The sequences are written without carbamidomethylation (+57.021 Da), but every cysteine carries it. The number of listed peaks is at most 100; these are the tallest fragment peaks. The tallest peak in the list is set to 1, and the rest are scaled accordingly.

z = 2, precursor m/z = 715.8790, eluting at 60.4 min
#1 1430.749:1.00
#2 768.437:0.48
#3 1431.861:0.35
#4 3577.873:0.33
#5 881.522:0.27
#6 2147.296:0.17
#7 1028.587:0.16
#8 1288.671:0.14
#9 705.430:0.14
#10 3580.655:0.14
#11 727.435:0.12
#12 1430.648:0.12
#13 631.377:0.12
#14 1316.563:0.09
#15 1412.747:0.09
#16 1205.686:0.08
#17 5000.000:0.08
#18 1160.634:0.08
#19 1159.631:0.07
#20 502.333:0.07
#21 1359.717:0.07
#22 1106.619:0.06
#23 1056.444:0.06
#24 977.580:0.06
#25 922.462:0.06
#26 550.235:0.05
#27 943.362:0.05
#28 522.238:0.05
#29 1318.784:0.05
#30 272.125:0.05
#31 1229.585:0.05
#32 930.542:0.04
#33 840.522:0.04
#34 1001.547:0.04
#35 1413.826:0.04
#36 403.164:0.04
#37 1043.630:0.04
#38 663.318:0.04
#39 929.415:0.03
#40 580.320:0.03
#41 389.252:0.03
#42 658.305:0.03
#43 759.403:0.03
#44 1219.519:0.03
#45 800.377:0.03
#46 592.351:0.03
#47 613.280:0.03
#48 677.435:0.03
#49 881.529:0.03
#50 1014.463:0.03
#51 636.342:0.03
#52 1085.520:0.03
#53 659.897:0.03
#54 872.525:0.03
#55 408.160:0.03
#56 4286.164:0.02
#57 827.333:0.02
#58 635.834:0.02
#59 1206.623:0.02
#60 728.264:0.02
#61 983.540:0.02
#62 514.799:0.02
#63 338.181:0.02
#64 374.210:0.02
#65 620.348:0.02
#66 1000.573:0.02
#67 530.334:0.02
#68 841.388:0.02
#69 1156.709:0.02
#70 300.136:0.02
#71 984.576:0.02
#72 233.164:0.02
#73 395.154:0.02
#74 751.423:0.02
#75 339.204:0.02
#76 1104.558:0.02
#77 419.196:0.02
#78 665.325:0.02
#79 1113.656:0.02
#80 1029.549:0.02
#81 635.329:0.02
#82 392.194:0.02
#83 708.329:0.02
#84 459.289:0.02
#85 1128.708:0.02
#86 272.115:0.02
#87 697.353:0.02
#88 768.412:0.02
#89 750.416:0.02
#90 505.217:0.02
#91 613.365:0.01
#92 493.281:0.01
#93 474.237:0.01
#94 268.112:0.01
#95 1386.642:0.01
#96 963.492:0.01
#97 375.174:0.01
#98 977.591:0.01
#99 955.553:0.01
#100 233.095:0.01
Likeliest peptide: AAEMFIHELTLR
Confidence in the match: very high, 99%
Elemental formula: C64H103N17O18S; Calculated monoisotopic mass: 1429.7388 Da; Mass error: +3.3 ppm; Explained intensity: 47%; Backbone bonds with an ion: 9 of 11; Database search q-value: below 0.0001; Precursor neutral mass: 1429.743 Da
What each peak is: 1430.749: precursor, 768.437: y6, 881.522: y7, 1028.587: y8, 1288.671: y10, 631.377: y5, 1160.634: y9 isotope, 1159.631: y9, 502.333: y4, 1359.717: y11, 550.235: b5, 522.238: a5, 272.125: b3, 403.164: b4, 663.318: b6, 929.415: b8, 580.320: y9++, 389.252: y3, 800.377: b7, 636.342: y10-H2O++ isotope, 408.160: EMF internal, 635.834: y10-H2O++, 514.799: y8++, 613.365: y5-H2O, 493.281: IHEL internal
Probably mixed in: ILVEHLPQIIEK (2+), giving 592.351: b5, 705.430: b6, 727.435: y6, 840.522: y7, 930.542: b8, 977.580: y8, 1043.630: b9, 1106.619: y9, 1156.709: b10, 1205.686: y10

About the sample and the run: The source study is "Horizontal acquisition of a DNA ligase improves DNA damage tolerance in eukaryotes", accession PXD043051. The sample originates from Adineta vaga. Sample conditions: material: whole animal soluble protein extract. The proteins had been digested by trypsin. Data were collected on timsTOF Pro.